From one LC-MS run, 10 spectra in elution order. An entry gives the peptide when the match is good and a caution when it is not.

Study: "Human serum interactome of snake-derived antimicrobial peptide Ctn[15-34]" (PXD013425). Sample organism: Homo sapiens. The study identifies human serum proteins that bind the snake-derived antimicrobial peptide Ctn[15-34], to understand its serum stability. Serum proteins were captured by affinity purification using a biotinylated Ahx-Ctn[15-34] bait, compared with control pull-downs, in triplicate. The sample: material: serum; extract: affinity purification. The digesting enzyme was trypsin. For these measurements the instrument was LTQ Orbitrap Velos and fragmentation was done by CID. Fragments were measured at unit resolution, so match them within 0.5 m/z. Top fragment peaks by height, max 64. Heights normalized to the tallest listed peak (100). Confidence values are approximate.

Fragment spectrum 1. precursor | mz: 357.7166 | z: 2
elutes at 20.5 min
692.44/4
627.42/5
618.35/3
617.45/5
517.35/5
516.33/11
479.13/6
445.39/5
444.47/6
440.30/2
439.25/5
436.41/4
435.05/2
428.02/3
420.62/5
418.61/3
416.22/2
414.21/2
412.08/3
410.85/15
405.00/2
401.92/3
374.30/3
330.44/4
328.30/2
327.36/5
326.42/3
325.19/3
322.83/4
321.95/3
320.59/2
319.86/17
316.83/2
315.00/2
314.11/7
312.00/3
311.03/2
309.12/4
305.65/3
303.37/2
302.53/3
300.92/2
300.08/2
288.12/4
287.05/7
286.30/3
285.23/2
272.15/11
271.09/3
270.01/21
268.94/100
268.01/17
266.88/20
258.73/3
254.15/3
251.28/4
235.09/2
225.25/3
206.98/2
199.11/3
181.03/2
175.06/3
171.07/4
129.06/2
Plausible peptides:
#1 PTAAAKR, 99%
Marked peaks:
175.06 y(1)
374.30 y(3)
516.33 y(5)
617.45 y(6)
199.11 b(2)
181.03 b(2)-H2O
171.07 a(2)
517.35 y(5) 13C

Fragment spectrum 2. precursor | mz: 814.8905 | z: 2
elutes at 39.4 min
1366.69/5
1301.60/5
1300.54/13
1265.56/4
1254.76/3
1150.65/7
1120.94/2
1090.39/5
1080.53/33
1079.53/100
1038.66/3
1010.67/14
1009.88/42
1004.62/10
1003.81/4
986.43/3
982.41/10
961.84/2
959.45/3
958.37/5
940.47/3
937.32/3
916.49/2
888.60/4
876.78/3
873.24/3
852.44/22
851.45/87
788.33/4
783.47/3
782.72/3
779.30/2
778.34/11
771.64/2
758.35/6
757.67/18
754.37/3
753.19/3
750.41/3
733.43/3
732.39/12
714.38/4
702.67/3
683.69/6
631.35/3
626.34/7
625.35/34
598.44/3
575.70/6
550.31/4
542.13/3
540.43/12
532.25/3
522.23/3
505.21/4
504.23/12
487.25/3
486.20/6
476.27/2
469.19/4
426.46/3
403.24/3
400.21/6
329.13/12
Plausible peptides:
#1 YVTS[+27.9949]APMPEPQAPGR, 80%
#2 YVT[+27.9949]SAPMPEPQAPGR, 5%
These differ only in where the modification sits.
Marked peaks, taking the likeliest candidate:
329.13 y(3)
400.21 y(4)
625.35 y(6)
754.37 y(7)
851.45 y(8)
982.41 y(9)
1079.53 y(10)
540.43 y(10)++
1150.65 y(11)
1265.56 y(12)
1366.69 y(13)
550.31 b(5)
778.34 b(7)
1004.62 b(9)
1300.54 b(12)
532.25 b(5)-H2O
986.43 b(9)-H2O
522.23 a(5)
626.34 y(6) 13C
779.30 b(7) 13C
852.44 y(8) 13C
1080.53 y(10) 13C
1301.60 b(12) 13C

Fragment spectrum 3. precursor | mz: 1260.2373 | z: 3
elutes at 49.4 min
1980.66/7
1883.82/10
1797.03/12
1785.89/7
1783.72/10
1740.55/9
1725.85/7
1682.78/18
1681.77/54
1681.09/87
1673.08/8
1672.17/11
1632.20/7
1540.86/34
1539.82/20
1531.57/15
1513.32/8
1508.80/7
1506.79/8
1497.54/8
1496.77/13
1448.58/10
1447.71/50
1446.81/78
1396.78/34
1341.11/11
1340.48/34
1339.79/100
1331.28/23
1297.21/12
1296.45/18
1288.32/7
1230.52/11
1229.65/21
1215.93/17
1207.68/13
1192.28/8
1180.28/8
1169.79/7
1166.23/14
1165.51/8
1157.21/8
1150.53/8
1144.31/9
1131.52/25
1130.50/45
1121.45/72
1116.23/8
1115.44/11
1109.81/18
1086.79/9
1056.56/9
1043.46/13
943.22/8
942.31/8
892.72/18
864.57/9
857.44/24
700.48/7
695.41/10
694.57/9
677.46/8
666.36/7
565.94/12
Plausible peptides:
#1 SVSGSPGQSVTISC[+57.0215]TGTSSDVGGYN[+0.9840]YVSWYQQHPGK, 75%
Marked peaks:
694.57 y(6)
857.44 y(7)
1130.50 y(9)
565.94 y(9)++
1229.65 y(10)
864.57 y(14)++
1883.82 y(16)
1086.79 y(19)++
1166.23 y(21)++
1296.45 y(23)++
1339.79 y(24)++
1396.78 y(25)++
1446.81 y(26)++
1496.77 y(27)++
1681.09 y(31)++
1121.45 y(31)+++
1150.53 y(32)+++
1797.03 y(34)++
700.48 b(8)
677.46 y(6)-NH3
1157.21 y(21)-H2O++
1207.68 y(22)-H2O++
1331.28 y(24)-H2O++
1043.46 y(8) or y(18)++
1131.52 y(9) 13C
1230.52 y(10) 13C

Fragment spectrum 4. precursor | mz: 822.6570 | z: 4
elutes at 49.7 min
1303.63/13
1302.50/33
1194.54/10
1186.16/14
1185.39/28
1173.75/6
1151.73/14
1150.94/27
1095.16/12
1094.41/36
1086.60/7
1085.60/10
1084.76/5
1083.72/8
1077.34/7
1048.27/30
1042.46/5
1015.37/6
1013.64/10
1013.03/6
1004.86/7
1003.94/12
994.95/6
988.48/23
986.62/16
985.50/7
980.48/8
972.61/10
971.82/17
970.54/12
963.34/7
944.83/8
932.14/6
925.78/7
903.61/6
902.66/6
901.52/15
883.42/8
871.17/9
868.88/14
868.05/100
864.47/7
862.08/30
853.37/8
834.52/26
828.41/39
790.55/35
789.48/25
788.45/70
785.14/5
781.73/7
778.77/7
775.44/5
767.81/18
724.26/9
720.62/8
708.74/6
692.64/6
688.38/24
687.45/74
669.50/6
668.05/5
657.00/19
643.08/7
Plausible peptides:
#1 AGVETTTPSKQSN[+0.9840]NKYAASSYLSLTPEQWK, 60%
#2 AGVETTTPSKQSNN[+0.9840]KYAASSYLSLTPEQWK, 25%
#3 AGVETTTPSKQ[+0.9840]SNNKYAASSYLSLTPEQWK, 5%
These differ only in where the modification sits.
Marked peaks, taking the likeliest candidate:
687.45 y(5)
788.45 y(6)
901.52 y(7)
988.48 y(8)
1302.50 b(13)
925.78 b(18)++
1150.94 b(22)++
1194.54 b(23)++
868.05 b(25)+++
883.42 y(7)-H2O
970.54 y(8)-H2O
1094.41 b(21)++ or y(19)++
688.38 y(5) 13C
789.48 y(6) 13C
902.66 y(7) 13C
1303.63 b(13) 13C

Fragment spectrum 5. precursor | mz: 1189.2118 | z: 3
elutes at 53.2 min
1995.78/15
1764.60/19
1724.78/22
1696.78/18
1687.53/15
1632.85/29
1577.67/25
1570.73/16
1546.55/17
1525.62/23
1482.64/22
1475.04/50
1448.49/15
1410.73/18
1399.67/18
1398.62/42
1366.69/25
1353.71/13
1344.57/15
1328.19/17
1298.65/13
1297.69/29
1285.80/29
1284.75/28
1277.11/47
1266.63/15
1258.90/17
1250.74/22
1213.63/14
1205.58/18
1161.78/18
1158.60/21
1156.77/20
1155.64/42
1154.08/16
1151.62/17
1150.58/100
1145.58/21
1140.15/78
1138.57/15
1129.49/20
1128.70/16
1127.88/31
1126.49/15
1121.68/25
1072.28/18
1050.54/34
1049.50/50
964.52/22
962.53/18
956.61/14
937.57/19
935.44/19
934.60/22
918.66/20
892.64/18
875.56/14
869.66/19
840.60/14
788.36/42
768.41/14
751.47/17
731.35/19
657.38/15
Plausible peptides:
#1 ADIGC[+57.0215]TPGSGKDYAGVFS[+27.9949]DAGLTFTSSSGQQTAQR, 20%
#2 ADIGC[+57.0215]TPGS[+27.9949]GKDYAGVFSDAGLTFTSSSGQQTAQR, 15%
These differ only in where the modification sits.
Marked peaks, taking the likeliest candidate:
731.35 y(6)
788.36 y(7)
875.56 y(8)
962.53 y(9)
1049.50 y(10)
1150.58 y(11)
1297.69 y(12)
1398.62 y(13)
1475.04 y(29)++
1525.62 y(30)++
1696.78 b(17)
1482.64 b(30)++
1546.55 b(31)++
1050.54 y(10) 13C
1151.62 y(11) 13C
1298.65 y(12) 13C
1399.67 y(13) 13C

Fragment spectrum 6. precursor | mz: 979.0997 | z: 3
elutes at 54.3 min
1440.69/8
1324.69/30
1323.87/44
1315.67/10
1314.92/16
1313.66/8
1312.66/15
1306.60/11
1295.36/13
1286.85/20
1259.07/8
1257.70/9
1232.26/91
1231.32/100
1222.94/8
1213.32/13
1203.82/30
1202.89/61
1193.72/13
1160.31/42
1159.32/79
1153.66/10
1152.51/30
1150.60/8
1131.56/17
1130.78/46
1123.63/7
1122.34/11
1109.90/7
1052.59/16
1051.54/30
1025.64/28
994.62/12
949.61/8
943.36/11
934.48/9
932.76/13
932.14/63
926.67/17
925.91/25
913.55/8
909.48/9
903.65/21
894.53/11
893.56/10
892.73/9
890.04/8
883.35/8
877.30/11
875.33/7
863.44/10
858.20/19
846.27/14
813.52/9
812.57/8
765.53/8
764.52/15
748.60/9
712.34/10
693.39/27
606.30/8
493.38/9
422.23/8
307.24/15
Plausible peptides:
#1 AAFGQGSGPIMLDEVQC[+57.0215]TGTEASLADC[+57.0215]K plus a sodium ion in place of a proton (+21.982 Da), site not determined, 90%
Marked peaks:
307.24 y(2)
422.23 y(3)
493.38 y(4)
606.30 y(5)
693.39 y(6)
764.52 y(7)
893.56 y(8)
994.62 y(9)
1051.54 y(10)
1152.51 y(11)
1312.66 y(12)
1440.69 y(13)
846.27 y(15)++
903.65 y(16)++
1025.64 y(18)++
1130.78 y(20)++
1159.32 y(21)++
1202.89 y(22)++
1231.32 y(23)++
1295.36 y(24)++
1323.87 y(25)++
748.60 b(15)++
812.57 b(16)++
892.73 b(17)++
1257.70 b(25)++
875.33 y(8)-H2O
894.53 y(16)-H2O++
1193.72 y(22)-H2O++
1213.32 b(24)-H2O++
765.53 y(7) 13C
1052.59 y(10) 13C
1153.66 y(11) 13C
1313.66 y(12) 13C

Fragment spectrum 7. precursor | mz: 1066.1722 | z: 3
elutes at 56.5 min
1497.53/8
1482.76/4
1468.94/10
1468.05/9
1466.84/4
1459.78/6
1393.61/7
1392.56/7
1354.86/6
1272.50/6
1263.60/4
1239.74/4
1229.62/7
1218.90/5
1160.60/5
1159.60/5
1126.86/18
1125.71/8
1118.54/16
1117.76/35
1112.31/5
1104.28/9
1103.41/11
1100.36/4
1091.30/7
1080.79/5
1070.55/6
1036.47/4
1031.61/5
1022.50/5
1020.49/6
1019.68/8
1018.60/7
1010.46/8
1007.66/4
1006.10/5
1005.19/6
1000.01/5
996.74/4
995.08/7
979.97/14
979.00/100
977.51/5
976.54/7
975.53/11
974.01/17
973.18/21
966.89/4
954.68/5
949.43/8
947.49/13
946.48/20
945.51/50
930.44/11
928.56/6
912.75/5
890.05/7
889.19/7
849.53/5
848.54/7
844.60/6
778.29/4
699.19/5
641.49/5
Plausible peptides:
#1 NFPPSQDASGDLYTTS[+27.9949]SQLTLPATQC[+57.0215]LAGK, 10%
#2 NFPPSQDASGDLYTTSS[+27.9949]QLTLPATQC[+57.0215]LAGK, 10%
#3 NFPPSQDASGDLYT[+27.9949]TSSQLTLPATQC[+57.0215]LAGK, 5%
#4 NFPPSQDASGDLYTT[+27.9949]SSQLTLPATQC[+57.0215]LAGK, 5%
These differ only in where the modification sits.
Marked peaks, taking the likeliest candidate:
848.54 y(8)
945.51 y(9)
1159.60 y(11)
1263.60 y(24)++
1468.05 y(28)++
1229.62 b(12)
1392.56 b(13)
1019.68 b(19)++
975.53 y(18)-H2O++
1010.46 b(19)-H2O++
1117.76 b(21)-H2O++
1126.86 b(21)++ or y(21)++
849.53 y(8) 13C
946.48 y(9) 13C
1393.61 b(13) 13C

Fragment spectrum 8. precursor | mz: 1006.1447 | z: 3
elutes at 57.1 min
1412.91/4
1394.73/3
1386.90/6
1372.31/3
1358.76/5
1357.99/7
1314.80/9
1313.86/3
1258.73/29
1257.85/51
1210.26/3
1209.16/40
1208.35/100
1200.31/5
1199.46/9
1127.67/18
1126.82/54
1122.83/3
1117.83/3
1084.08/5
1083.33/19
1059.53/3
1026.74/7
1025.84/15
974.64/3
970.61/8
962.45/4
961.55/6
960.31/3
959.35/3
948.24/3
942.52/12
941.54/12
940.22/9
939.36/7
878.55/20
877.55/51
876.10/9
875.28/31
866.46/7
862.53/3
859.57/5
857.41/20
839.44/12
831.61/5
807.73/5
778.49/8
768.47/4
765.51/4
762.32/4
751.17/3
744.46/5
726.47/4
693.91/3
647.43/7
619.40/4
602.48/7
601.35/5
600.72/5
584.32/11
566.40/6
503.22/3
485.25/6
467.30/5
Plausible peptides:
#1 SSQSLVYSDGNTYLN[+0.9840]WFQQRPGQSPR, 45%
#2 SSQSLVYSDGN[+0.9840]TYLNWFQQRPGQSPR, 35%
These differ only in where the modification sits.
Marked peaks, taking the likeliest candidate:
1386.90 y(11)
940.22 y(15)++
1025.84 y(17)++
1083.33 y(18)++
1126.82 y(19)++
1208.35 y(20)++
1257.85 y(21)++
503.22 b(5)
602.48 b(6)
765.51 b(7)
485.25 b(5)-H2O
584.32 b(6)-H2O
1199.46 y(20)-H2O++ or y(20)-NH3++

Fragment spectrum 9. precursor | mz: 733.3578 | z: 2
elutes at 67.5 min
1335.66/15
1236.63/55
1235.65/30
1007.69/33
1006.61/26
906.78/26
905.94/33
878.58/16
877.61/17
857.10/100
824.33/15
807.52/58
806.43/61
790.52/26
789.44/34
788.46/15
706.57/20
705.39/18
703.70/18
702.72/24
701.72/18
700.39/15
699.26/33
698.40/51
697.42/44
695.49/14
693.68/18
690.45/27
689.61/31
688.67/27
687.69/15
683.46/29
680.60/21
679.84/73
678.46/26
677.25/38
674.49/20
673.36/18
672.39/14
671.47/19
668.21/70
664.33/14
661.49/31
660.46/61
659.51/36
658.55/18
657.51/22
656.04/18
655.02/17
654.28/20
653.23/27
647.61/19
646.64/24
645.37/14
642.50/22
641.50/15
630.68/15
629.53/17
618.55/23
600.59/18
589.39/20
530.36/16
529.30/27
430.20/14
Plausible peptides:
#1 SLFTDLEAENDVL, 70%
Marked peaks:
589.39 y(5)
660.46 y(6)
789.44 y(7)
806.43 b(7)
877.61 b(8)
1006.61 b(9)
1235.65 b(11)
788.46 b(7)-H2O
661.49 y(6) 13C

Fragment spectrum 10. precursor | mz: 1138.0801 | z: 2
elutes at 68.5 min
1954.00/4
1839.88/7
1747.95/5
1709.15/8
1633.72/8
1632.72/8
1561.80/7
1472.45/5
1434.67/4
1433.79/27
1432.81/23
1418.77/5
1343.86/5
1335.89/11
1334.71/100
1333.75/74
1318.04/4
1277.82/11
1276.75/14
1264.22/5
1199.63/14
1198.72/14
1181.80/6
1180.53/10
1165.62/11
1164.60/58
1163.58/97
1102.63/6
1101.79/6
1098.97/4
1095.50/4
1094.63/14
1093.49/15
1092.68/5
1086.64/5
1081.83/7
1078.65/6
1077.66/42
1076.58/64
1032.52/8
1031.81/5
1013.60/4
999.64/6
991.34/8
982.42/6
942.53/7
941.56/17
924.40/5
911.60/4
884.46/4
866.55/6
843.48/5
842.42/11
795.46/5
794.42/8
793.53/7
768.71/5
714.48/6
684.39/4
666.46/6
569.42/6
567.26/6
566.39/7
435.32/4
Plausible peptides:
#1 IVEGQDAEVGLSPWQVMLFR via the M+1 peak, 85%
#2 IVEGQ[+0.9840]DAEVGLSPWQVMLFR, 5%
Marked peaks, taking the likeliest candidate:
435.32 y(3)
566.39 y(4)
793.53 y(6)
1076.58 y(8)
1163.58 y(9)
1276.75 y(10)
1333.75 y(11)
1432.81 y(12)
1561.80 y(13)
1747.95 y(15)
842.42 b(8)
941.56 b(9)
1198.72 b(12)
1839.88 b(17)
924.40 b(9)-NH3
1093.49 b(11)-H2O
1180.53 b(12)-H2O
843.48 b(8) 13C
942.53 b(9) 13C
1077.66 y(8) 13C
1164.60 y(9) 13C
1277.82 y(10) 13C